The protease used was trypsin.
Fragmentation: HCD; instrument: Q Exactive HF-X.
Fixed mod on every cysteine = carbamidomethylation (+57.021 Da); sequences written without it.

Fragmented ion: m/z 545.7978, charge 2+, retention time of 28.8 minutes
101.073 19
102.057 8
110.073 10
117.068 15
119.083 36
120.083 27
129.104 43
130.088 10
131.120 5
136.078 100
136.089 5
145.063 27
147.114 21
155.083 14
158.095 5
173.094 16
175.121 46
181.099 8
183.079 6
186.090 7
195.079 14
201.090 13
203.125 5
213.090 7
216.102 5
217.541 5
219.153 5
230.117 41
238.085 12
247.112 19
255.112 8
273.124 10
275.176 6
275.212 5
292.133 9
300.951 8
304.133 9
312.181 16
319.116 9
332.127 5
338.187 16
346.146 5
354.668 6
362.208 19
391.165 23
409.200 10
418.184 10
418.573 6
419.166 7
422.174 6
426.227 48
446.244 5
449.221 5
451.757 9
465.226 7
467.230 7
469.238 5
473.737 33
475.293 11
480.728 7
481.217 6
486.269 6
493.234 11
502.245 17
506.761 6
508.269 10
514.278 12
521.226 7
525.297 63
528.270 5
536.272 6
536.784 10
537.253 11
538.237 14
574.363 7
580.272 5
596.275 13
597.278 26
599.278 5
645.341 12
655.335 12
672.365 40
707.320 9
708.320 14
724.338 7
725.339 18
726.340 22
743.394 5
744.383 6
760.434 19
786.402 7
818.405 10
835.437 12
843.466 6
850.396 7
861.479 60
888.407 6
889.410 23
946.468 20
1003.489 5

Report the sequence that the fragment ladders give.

The neutral mass of the precursor (m/z 545.7978, 2+) is 1089.581 Da.

Here is the y series, read from the C-terminus and starting from water plus a proton (19.018):
y1 147.114: +128.096 = K
y2 275.176: +128.062 = Q
y3 362.208: +87.032 = S
y4 475.293: +113.085 = L/I
y5 574.363: +99.070 = V
y ion 760.434: +186.071 = a gap that fits W, or A + D, or E + G (order open)
y ion 861.479: +101.045 = T
Intact peptide (MH+) less the final y ion: 229.11 = a gap that fits Q + T (order open)

These steps get as far as (229.11 Da)T(186.071 Da)VLSQK, leaving the gaps open. Mass does not tell L from I, so L stands for either.

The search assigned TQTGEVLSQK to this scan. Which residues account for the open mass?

TQ weighs 229.106, for the gap of 229.11.
GE weighs 186.064, for the gap of 186.071.
Total: 1089.567 Da calculated, 1089.581 Da from the precursor.

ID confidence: very high
Annotated peaks:
101.073 → immonium Q
102.057 → immonium E
129.104 → y1-H2O
130.088 → y1-NH3
147.114 → y1
213.090 → b2-NH3
230.117 → b2
275.176 → y2
362.208 → y3
475.293 → y4
486.269 → y9-H2O++
574.363 → y5
599.278 → b6-NH3
760.434 → y7
843.466 → y8-H2O
861.479 → y8